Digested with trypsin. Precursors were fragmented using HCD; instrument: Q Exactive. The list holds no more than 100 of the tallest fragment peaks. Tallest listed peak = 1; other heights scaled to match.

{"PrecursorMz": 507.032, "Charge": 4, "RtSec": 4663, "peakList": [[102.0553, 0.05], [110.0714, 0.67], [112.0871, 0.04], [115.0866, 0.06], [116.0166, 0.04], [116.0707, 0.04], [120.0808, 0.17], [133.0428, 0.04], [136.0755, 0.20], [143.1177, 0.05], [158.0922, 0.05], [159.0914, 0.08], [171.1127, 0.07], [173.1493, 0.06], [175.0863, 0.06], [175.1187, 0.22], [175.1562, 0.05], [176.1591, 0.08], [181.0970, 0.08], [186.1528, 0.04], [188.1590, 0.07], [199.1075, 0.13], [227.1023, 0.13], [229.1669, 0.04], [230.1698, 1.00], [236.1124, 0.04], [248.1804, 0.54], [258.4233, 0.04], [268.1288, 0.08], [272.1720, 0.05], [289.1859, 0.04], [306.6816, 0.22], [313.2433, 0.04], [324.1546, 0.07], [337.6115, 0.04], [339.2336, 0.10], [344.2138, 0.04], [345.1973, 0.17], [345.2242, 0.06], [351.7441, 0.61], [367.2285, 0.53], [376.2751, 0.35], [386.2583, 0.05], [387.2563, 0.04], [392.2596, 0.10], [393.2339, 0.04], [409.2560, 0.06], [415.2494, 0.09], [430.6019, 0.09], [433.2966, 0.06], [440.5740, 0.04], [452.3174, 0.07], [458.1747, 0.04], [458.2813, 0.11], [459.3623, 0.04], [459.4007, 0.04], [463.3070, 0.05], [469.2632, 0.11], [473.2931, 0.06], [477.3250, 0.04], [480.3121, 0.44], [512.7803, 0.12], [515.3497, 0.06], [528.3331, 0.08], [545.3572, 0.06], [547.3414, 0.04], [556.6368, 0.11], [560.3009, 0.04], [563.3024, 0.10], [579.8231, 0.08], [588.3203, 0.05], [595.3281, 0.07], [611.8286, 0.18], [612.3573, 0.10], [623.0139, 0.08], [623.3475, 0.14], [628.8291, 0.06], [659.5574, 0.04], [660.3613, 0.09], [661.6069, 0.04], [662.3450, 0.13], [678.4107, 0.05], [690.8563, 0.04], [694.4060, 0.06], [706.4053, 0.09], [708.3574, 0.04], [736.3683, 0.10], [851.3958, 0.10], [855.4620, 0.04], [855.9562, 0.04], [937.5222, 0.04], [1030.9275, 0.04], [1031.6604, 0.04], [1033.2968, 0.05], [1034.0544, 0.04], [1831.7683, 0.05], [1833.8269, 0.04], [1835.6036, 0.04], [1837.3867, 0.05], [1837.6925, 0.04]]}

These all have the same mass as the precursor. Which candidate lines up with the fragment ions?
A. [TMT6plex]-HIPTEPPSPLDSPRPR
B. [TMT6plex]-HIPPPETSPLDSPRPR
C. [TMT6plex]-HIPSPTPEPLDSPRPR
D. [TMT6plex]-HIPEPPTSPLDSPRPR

D, peptide [TMT6plex]-HIPEPPTSPLDSPRPR. The number of matched b and y ions is 11 for A, 11 for B, 9 for C and 15 for D.

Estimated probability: 0.99
Interpreted peaks:
immonium E	102.0553
immonium H	110.0714
immonium R-NH3	112.0871
y1-NH3	158.0922
y1	175.1187
intact tag	230.1698
y2	272.1720
b3 2+	289.1859
y5 2+	306.6816
int. PEP	324.1546
a1	339.2336
b1	367.2285
y12 3+	440.5740
a2	452.3174
y8 2+	469.2632
b2	480.3121
y9 2+	512.7803
y10 2+	563.3024
y5-NH3	595.3281
y11 2+	611.8286
y5	612.3573
y12 2+	660.3613
a4	678.4107
b4	706.4053
y8	937.5222